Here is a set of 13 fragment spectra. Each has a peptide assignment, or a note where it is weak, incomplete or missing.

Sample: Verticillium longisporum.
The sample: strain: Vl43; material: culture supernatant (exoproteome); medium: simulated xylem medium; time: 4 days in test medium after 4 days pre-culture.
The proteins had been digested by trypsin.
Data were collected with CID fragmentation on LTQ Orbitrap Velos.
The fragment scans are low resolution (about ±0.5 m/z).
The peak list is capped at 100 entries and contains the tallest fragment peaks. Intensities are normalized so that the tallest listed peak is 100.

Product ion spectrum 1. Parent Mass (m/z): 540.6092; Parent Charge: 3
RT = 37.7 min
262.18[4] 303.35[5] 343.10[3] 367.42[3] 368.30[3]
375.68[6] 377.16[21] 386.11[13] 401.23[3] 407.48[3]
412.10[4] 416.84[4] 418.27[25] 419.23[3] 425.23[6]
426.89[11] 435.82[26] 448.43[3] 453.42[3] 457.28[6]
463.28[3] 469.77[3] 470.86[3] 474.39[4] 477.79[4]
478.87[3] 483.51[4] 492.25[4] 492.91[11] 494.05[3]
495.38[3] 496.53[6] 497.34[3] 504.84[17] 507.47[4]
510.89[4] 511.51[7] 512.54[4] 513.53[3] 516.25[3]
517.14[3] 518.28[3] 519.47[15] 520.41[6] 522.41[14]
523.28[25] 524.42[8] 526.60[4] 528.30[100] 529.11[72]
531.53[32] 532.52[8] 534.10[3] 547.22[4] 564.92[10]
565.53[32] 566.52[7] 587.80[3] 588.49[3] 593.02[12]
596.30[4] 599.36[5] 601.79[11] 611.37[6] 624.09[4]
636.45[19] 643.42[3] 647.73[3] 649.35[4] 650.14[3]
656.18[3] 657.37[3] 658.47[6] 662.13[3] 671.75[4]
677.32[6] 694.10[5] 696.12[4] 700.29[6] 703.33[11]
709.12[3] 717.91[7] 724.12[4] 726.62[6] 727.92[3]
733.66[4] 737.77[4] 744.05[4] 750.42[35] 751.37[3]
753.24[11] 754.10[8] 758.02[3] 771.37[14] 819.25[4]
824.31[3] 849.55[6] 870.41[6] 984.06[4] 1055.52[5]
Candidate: QGTAAVATAVNAFN[Deamidated]QR (about even); else QGTAAVATAVNAFNQ[Deamidated]R (about even)
Fragment annotation, assuming the first: 303.35 (y2), 418.27 (y3), 565.53 (y4), 636.45 (y5), 750.42 (y6), 849.55 (y7), 599.36 (b7), 771.37 (b9), 386.11 (b9(2+)), 435.82 (b10(2+)), 492.91 (b11(2+)), 1055.52 (b12), 601.79 (b13(2+)), 377.16 (b9-H2O(2+)), 426.89 (b10-H2O(2+)), 519.47 (b12-H2O(2+)), 593.02 (b13-H2O(2+)), 528.30 (b6 or b12(2+)), 419.23 (y3 M+1), 566.52 (y4 M+1), 751.37 (y6 M+1)

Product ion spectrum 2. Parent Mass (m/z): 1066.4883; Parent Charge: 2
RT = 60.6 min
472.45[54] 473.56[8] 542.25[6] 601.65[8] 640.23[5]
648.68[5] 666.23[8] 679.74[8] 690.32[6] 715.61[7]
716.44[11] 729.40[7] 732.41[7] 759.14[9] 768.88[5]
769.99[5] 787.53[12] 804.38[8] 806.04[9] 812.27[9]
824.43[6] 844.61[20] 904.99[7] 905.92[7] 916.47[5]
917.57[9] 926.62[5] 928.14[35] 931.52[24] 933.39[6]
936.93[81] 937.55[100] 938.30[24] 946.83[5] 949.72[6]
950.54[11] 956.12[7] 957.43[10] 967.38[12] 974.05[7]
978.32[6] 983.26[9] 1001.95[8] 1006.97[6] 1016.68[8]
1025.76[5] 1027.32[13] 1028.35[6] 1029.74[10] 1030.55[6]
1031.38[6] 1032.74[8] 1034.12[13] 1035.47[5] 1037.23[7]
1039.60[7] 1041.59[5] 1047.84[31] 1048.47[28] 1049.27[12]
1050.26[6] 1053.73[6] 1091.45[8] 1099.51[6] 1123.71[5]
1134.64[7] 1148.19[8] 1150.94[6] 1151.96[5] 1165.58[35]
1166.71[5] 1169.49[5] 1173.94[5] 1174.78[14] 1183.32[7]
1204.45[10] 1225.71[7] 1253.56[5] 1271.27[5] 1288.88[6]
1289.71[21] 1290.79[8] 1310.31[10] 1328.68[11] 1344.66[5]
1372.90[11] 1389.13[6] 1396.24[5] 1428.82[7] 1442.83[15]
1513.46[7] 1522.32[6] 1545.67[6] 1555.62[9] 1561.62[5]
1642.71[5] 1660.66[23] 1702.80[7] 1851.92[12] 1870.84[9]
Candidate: no peptide assigned

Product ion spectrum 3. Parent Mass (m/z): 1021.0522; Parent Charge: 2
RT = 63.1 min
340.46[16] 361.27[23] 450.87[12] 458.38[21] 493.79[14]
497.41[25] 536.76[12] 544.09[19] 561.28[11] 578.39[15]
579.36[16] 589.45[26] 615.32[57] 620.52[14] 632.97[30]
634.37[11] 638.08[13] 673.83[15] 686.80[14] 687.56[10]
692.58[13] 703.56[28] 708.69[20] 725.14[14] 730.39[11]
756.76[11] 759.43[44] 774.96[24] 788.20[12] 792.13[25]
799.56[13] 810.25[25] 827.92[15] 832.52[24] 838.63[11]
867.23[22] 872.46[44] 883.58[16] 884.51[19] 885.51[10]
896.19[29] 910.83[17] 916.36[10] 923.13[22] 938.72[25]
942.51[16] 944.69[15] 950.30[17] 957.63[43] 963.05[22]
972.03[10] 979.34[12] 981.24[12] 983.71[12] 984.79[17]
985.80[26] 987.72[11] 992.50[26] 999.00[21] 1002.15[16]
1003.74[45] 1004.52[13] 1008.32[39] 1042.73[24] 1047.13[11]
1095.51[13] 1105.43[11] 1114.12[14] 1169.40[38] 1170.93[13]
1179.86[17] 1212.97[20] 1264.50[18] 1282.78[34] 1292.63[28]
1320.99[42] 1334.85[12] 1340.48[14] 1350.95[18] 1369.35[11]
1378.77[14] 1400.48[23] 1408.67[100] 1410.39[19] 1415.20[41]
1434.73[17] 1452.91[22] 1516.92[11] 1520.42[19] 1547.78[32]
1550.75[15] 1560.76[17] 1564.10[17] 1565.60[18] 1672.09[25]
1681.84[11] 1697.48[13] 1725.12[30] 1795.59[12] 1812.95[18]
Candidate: TGGTSSAAPVVAGIIGLLN[Deamidated]DAR (highly likely)
Fragment annotation: 361.27 (y3), 589.45 (y5), 759.43 (y7), 872.46 (y8), 1042.73 (y10), 1408.67 (y14), 1550.75 (y16), 1725.12 (y18), 730.39 (b9), 1169.40 (b14), 1282.78 (b15), 1452.91 (b17), 615.32 (b8-H2O), 1434.73 (b17-H2O), 1547.78 (b18-H2O)

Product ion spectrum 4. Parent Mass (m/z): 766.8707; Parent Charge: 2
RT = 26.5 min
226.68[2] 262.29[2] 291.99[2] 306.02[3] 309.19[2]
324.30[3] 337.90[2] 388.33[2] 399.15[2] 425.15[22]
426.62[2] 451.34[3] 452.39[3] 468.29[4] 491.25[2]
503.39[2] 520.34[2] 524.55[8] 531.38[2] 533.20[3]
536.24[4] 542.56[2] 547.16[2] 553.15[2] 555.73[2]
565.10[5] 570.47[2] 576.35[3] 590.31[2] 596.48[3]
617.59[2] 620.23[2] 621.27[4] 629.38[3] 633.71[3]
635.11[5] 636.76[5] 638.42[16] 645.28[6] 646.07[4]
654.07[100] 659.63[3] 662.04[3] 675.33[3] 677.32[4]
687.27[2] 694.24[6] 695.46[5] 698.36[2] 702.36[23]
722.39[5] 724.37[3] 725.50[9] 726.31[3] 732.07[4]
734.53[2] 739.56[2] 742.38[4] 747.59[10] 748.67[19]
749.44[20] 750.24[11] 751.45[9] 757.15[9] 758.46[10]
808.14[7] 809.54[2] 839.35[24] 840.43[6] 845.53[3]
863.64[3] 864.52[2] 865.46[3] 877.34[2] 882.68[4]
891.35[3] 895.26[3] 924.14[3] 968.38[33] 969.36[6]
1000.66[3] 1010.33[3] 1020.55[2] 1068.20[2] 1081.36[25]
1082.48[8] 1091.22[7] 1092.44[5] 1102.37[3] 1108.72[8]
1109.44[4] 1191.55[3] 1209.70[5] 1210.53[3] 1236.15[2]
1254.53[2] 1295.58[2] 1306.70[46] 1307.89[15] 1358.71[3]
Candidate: unidentified

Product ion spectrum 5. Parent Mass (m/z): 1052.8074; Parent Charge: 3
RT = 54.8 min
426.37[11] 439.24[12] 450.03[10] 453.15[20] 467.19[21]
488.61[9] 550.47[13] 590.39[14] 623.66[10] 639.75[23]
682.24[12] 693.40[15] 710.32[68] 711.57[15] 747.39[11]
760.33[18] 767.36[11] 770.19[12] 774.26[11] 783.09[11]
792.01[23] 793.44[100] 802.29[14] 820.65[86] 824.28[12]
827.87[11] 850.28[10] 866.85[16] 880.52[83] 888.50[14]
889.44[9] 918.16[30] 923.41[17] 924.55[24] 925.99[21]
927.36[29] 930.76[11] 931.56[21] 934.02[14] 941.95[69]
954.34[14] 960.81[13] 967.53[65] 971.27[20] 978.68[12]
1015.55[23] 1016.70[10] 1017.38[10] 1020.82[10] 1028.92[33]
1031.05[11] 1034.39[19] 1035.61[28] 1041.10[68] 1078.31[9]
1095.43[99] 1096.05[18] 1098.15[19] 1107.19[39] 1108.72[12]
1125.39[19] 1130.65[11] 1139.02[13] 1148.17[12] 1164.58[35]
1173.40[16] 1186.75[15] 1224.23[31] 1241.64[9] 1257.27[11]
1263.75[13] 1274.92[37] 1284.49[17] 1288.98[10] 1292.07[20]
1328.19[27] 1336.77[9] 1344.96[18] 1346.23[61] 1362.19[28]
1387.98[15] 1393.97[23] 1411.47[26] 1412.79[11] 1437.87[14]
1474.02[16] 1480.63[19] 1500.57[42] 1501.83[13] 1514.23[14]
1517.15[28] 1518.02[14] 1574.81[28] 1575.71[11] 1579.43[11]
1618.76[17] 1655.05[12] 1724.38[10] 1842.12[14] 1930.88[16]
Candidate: APNAIGWSFTTQNEGPE[Methyl]M[Oxidation]DISSPDFVC[Carbamidomethyl]R (less likely); else APNAIGWSFTTQNEGPEM[Oxidation]D[Methyl]ISSPDFVC[Carbamidomethyl]R (less likely)
Fragment annotation, assuming the first: 793.44 (y6), 880.52 (y7), 967.53 (y8), 792.01 (y13(2+)), 820.65 (y14(2+)), 941.95 (y16(2+)), 1107.19 (y19(2+)), 1224.23 (y21(2+)), 1437.87 (y25(2+)), 710.32 (b7), 1574.81 (b15), 1095.43 (b20(2+)), 1139.02 (b21(2+)), 1288.98 (b24(2+)), 1362.19 (b25(2+)), 693.40 (b7-NH3), 1575.71 (b15 M+1)

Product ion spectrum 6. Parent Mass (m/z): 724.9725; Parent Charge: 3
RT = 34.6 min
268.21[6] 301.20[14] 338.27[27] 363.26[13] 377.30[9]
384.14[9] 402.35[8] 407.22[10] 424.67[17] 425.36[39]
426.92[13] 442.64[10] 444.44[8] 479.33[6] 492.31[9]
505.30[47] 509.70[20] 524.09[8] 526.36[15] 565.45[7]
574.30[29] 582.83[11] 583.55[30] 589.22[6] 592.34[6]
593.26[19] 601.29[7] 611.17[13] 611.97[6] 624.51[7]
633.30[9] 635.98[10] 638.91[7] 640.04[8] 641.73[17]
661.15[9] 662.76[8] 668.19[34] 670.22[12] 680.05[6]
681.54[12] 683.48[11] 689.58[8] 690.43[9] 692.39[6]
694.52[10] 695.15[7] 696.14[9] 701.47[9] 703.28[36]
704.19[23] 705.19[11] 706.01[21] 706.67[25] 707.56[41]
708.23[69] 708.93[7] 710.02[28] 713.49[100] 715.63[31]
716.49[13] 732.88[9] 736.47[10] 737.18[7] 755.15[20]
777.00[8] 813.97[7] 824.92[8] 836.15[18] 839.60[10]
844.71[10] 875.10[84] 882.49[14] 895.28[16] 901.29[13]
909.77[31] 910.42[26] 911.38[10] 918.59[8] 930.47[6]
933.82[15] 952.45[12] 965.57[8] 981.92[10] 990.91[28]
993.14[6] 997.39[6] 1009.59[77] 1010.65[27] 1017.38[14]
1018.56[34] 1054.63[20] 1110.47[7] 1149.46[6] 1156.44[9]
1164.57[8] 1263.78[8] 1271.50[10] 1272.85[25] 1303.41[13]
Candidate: AN[Ammonia-loss]AHQGNYAVFDM[Oxidation]DNTSYR (less likely); else ANAHQGN[Ammonia-loss]YAVFDM[Oxidation]DNTSYR (less likely); else ANAHQ[Ammonia-loss]GNYAVFDM[Oxidation]DNTSYR (less likely)
Fragment annotation, assuming the first: 338.27 (y2), 425.36 (y3), 526.36 (y4), 1017.38 (y8), 1164.57 (y9), 582.83 (y9(2+)), 668.19 (y11(2+)), 377.30 (b4), 910.42 (b9), 1009.59 (b10), 710.02 (b13(2+)), 875.10 (b16(2+)), 918.59 (b17(2+)), 505.30 (b5 or b10(2+)), 911.38 (b9 M+1), 1010.65 (b10 M+1)

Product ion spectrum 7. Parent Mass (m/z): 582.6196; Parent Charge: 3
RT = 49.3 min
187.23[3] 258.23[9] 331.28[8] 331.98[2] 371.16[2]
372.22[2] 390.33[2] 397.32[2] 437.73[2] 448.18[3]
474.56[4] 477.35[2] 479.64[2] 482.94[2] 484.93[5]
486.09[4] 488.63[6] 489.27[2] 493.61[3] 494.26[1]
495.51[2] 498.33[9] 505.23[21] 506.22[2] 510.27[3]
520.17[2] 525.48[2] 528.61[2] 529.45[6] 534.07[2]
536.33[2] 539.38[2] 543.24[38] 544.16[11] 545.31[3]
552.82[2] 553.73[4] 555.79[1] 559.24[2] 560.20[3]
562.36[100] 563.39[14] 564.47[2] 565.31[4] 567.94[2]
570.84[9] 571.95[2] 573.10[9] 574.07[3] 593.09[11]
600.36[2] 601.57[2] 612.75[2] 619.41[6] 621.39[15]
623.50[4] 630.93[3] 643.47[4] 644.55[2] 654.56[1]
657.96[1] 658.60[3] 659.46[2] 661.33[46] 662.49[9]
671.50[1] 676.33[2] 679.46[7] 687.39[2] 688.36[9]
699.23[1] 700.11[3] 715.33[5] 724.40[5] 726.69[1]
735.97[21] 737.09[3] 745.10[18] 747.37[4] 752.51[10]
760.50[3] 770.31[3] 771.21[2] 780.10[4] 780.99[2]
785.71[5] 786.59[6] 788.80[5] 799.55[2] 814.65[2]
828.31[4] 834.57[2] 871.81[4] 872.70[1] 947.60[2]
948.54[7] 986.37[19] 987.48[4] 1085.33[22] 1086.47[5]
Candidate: AWIDN[Deamidated]GITNVVGDNTR (more likely than not); else AWIDNGITN[Deamidated]VVGDNTR (less likely)
Fragment annotation, assuming the first: 505.23 (y4), 562.36 (y5), 661.33 (y6), 760.50 (y7), 437.73 (y8(2+)), 630.93 (y12(2+)), 688.36 (y13(2+)), 745.10 (y14(2+)), 371.16 (b3), 986.37 (b9), 1085.33 (b10), 543.24 (b10(2+)), 593.09 (b11(2+)), 621.39 (b12(2+)), 258.23 (b2 or y2-H2O), 735.97 (b14(2+) or y14-H2O(2+)), 506.22 (y4 M+1), 563.39 (y5 M+1), 662.49 (y6 M+1), 987.48 (b9 M+1), 1086.47 (b10 M+1)

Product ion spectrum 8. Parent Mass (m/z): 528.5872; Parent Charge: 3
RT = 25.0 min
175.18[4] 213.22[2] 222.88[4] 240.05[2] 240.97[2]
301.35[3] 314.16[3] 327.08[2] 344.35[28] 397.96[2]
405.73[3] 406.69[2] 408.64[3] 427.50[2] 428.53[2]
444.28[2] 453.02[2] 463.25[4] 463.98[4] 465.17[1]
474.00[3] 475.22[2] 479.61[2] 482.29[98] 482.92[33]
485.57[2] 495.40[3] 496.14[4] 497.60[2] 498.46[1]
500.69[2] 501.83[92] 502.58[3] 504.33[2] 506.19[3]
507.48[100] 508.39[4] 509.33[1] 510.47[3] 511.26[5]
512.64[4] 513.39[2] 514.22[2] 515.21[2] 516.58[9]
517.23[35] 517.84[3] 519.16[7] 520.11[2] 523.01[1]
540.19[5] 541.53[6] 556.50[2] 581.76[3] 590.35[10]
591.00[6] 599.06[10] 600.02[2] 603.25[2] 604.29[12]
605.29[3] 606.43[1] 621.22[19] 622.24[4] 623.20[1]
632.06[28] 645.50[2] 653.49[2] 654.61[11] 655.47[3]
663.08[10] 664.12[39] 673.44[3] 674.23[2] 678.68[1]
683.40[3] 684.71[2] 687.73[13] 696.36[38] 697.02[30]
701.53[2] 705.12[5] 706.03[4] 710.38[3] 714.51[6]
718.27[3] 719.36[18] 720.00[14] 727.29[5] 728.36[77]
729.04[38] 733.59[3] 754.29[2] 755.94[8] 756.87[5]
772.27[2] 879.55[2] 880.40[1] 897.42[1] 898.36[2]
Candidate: KQ[Deamidated]M[Oxidation]TDFENELRR (highly likely)
Fragment annotation: 175.18 (y1), 444.28 (y3), 344.35 (y5(2+)), 482.29 (y7(2+)), 590.35 (y9(2+)), 664.12 (y10(2+)), 728.36 (y11(2+)), 621.22 (b5), 719.36 (y11-H2O(2+)), 603.25 (b5-H2O), 604.29 (b5-NH3), 696.36 (b11-H2O(2+)), 605.29 (b5-NH3 M+1), 622.24 (b5 M+1)

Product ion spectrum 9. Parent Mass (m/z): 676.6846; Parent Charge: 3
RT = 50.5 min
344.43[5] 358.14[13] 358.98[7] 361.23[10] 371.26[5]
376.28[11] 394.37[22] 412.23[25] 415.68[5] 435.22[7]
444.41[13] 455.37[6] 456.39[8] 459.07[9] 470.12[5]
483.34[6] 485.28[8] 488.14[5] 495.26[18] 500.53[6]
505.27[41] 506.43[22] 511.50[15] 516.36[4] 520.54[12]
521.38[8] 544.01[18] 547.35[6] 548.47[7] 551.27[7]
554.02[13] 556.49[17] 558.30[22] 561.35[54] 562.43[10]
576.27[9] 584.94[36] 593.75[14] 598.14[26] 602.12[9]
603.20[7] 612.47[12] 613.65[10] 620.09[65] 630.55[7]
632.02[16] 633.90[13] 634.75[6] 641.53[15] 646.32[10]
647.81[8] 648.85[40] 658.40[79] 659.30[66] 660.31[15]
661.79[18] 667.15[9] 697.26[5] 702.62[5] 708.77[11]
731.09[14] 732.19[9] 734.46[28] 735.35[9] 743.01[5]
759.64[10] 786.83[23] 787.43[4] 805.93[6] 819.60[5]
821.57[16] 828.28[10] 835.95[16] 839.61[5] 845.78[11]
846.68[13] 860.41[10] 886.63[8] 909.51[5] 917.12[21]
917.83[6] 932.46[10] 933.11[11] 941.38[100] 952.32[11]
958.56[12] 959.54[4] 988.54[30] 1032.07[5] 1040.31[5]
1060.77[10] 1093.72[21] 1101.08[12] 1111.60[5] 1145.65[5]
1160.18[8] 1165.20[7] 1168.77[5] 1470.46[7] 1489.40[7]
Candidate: VGSPAVTNSNIAGQ[Deamidated]GLDWLK (more likely than not)
Fragment annotation: 561.35 (y4), 860.41 (y7), 988.54 (y9), 551.27 (y10(2+)), 708.77 (y13(2+)), 759.64 (y14(2+)), 412.23 (b5), 511.50 (b6), 612.47 (b7), 1111.60 (b12), 556.49 (b12(2+)), 1168.77 (b13), 584.94 (b13(2+)), 734.46 (b16(2+)), 941.38 (b19(2+)), 909.51 (b10-H2O), 455.37 (b10-H2O(2+)), 547.35 (b12-H2O(2+)), 932.46 (b19-H2O(2+)), 483.34 (a6), 562.43 (y4 M+1)

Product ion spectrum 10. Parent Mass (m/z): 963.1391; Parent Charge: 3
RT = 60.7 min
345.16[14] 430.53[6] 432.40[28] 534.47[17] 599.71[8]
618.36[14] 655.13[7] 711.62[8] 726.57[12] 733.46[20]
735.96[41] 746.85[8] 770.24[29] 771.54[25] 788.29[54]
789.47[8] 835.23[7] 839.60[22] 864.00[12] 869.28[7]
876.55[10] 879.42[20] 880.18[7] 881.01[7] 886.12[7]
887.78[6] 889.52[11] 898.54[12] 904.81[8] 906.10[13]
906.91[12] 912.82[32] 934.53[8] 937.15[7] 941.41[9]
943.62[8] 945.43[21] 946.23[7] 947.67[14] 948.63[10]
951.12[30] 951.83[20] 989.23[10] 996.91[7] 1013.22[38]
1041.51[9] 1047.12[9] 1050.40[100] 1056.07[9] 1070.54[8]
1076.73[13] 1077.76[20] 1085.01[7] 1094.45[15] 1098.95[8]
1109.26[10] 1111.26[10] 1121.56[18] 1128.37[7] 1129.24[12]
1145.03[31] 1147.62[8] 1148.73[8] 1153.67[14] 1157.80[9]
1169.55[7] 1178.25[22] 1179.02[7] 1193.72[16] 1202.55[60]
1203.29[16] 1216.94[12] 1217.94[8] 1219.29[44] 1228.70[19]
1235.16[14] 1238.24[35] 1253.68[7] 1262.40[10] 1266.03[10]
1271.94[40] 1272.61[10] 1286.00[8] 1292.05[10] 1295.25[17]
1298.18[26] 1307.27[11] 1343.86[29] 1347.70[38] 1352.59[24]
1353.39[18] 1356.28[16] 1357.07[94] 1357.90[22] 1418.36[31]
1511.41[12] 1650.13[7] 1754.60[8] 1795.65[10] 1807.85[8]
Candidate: GTVVTDGGTPPFP[Oxidation]NGIDIAEAEDSVSAVR (less likely); else GTVVTDGGTPP[Oxidation]FPNGIDIAEAEDSVSAVR (less likely); else GTVVTDGGTP[Oxidation]PFPNGIDIAEAEDSVSAVR (less likely)
Fragment annotation, assuming the first: 345.16 (y3), 432.40 (y4), 618.36 (y6), 733.46 (y7), 1050.40 (y20(2+)), 788.29 (b9), 1271.94 (b26(2+)), 1357.07 (b28(2+)), 869.28 (b18-H2O(2+)), 1807.85 (b19-H2O), 1228.70 (b25(2+) or y12-H2O), 789.47 (b9 M+1)

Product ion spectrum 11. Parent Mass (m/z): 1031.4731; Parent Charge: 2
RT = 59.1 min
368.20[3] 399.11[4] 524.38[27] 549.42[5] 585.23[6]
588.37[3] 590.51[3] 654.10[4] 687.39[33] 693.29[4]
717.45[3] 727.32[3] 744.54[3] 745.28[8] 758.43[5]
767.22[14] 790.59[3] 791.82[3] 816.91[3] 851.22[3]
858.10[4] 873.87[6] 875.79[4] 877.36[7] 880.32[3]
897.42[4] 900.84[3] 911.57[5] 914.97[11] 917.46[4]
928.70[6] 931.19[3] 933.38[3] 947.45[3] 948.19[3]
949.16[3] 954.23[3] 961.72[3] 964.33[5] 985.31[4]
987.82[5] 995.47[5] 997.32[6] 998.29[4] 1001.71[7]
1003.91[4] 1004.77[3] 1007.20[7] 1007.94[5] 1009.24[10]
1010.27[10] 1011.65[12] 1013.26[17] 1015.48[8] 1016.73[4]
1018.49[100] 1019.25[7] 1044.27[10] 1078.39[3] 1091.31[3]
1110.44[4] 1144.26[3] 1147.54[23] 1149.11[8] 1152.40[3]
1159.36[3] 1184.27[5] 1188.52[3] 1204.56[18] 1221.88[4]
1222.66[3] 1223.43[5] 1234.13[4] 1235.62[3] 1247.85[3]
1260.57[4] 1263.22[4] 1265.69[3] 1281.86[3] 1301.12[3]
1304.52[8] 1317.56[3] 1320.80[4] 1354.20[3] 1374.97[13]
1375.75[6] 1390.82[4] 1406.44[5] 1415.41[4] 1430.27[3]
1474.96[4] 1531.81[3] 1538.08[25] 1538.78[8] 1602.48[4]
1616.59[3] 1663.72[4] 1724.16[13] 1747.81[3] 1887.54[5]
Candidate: [Formyl]-AVTVGEC[Carbamidomethyl]LGEPYAYWYR (highly likely)
Fragment annotation: 524.38 (y3), 687.39 (y4), 758.43 (y5), 1018.49 (y7), 1147.54 (y8), 1204.56 (y9), 1317.56 (y10), 1663.72 (y13), 399.11 (b4), 585.23 (b6), 745.28 (b7), 1044.27 (b10), 1304.52 (b12), 1538.78 (b14), 727.32 (b7-H2O), 897.42 (b9-H2O), 717.45 (a7)

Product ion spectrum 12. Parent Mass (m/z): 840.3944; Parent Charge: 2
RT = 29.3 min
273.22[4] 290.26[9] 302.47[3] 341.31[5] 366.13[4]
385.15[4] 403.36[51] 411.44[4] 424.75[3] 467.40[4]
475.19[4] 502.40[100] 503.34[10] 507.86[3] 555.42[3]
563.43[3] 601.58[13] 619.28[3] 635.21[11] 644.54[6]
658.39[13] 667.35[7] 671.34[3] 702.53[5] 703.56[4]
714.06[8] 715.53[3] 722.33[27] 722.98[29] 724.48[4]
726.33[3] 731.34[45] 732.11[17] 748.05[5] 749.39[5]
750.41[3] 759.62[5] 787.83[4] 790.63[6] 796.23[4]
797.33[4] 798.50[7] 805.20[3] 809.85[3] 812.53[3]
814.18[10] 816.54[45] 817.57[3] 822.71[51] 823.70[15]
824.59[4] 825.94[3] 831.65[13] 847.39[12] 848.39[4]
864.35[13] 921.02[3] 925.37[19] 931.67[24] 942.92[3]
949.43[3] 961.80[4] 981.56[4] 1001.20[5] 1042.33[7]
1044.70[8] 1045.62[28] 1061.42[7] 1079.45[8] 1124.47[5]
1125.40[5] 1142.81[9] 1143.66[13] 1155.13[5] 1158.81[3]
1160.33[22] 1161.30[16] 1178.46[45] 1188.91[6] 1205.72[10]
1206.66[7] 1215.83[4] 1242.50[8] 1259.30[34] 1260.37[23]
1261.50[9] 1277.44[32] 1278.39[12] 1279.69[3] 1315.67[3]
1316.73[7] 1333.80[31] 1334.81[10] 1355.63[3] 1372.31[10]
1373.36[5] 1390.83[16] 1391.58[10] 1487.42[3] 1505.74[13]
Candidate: AFQQC[Carbamidomethyl]NN[Deamidated]GGTVVLDR (almost certain)
Fragment annotation: 290.26 (y2), 403.36 (y3), 502.40 (y4), 601.58 (y5), 702.53 (y6), 759.62 (y7), 816.54 (y8), 931.67 (y9), 1045.62 (y10), 1205.72 (y11), 1333.80 (y12), 475.19 (b4), 635.21 (b5), 749.39 (b6), 864.35 (b7), 1079.45 (b10), 1178.46 (b11), 1277.44 (b12), 1390.83 (b13), 1505.74 (b14), 273.22 (y2-NH3), 798.50 (y8-H2O), 1315.67 (y12-H2O), 1316.73 (y12-NH3), 658.39 (y12-H2O(2+)), 847.39 (b7-NH3), 1061.42 (b10-H2O), 731.34 (b6-H2O or y13(2+)), 831.65 (prec-H2O(2+)), 503.34 (y4 M+1), 750.41 (b6 M+1), 817.57 (y8 M+1), 848.39 (b7-NH3 M+1), 1206.66 (y11 M+1), 1278.39 (b12 M+1), 1334.81 (y12 M+1)

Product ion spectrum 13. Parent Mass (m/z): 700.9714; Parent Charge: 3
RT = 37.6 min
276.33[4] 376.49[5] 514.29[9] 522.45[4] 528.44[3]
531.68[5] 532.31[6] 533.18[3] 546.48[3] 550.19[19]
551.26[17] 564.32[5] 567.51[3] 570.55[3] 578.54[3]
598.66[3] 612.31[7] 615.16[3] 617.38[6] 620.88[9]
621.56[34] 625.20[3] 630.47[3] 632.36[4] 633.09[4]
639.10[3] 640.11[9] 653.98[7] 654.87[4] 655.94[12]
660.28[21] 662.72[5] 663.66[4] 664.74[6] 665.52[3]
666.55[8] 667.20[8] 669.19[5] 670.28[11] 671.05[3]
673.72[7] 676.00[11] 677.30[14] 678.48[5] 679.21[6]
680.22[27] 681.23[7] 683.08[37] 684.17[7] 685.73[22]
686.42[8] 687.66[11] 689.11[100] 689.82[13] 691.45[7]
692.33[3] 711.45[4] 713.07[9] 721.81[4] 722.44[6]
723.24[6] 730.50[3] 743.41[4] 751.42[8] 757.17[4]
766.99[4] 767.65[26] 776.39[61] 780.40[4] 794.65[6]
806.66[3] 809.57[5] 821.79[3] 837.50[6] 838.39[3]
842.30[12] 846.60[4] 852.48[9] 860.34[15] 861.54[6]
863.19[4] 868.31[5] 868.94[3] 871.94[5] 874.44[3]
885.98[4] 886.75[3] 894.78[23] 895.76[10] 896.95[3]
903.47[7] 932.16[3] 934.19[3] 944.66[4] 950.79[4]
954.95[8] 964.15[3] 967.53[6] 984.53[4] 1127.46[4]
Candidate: YATTIYFNC[Carbamidomethyl]DTAEC[Propionamide]TTR (more likely than not)
Fragment annotation: 680.22 (y5), 1127.46 (y9), 621.56 (y10(2+)), 776.39 (y12(2+)), 550.19 (b5), 860.34 (b7), 676.00 (b11(2+)), 685.73 (y11-H2O(2+)), 842.30 (b7-H2O), 667.20 (b11-H2O(2+) or b11-NH3(2+)), 681.23 (y5 M+1)